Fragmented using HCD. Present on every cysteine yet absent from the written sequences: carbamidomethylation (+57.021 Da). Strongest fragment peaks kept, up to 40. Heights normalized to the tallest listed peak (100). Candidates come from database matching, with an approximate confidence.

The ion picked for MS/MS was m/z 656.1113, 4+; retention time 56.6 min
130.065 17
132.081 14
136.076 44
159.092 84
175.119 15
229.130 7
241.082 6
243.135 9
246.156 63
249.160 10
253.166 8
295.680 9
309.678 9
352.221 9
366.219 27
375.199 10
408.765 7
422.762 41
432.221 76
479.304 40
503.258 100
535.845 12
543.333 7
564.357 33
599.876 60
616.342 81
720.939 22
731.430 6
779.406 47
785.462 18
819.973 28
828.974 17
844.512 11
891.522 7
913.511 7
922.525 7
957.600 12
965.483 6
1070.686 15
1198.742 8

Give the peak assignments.
mz,ion
175.119,y1+ +R
246.156,y2+ +A
375.199,y3+ +E
432.221,y4+ +G
503.258,y5+ +A
616.342,y6+ +L
779.406,y7+ +Y
965.483,y8+ +W
309.678,b6++
731.430,b7+ +L
366.219,b7++
844.512,b8+ +L
422.762,b8++
957.600,b9+ +L
479.304,b9++
1070.686,b10+ +I
535.845,b10++
564.357,b11++ +G
1198.742,b12+ +A
599.876,b12++
720.939,b14++ +LE
785.462,b15++ +E
828.974,b16++ +S
229.130,y2-NH3+
253.166,b2-NH3+
819.973,b16-H2O++
913.511,b17-NH3++
243.135,int LE
136.076,immonium Y
159.092,immonium W

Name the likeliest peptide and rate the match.
  LRPGGHLLLIGALEESWYLAGEAR (0.99)

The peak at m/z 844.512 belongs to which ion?
The annotation at m/z 844.512 is b8+, which stands for the first 8 residues (LRPGGHLL), charge 1+.

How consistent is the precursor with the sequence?
The m/z should be 656.1104 in theory, so the error is +1.3 ppm.

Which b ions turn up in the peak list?
b6, b7, b8, b9, b10, b11, b12, b14, b15 and b16.

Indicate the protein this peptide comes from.
Phenylethanolamine N-methyltransferase (PNMT, P11086), residues 205 to 228.